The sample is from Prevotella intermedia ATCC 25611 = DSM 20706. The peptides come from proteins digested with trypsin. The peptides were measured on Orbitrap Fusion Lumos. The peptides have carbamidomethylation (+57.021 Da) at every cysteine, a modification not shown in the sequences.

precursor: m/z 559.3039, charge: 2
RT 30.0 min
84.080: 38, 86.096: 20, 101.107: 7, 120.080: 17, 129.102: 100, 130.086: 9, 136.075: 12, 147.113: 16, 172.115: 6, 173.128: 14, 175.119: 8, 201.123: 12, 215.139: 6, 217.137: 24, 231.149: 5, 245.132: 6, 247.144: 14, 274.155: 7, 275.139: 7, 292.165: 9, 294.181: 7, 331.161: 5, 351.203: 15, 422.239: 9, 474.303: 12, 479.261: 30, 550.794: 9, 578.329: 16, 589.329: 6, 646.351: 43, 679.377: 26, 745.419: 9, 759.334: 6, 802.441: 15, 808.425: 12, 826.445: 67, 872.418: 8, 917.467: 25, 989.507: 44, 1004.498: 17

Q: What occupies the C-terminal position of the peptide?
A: That is lysine (K).

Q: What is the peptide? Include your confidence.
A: {"KYFTVGAGFK": "confident"}

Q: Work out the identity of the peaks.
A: immonium K-NH3 = 84.080; a1 = 101.107; immonium F = 120.080; y1-H2O = 129.102; y1-NH3 = 130.086; immonium Y = 136.075; y1 = 147.113; TV-CO internal = 173.128; TV internal = 201.123; b2-H2O = 274.155; b2-NH3 = 275.139; b2 = 292.165; y2 = 294.181; y3 = 351.203; y4 = 422.239; y5 = 479.261; precursor-NH3 2+ = 550.794; y6 = 578.329; y7 = 679.377; y8 = 826.445; y9 = 989.507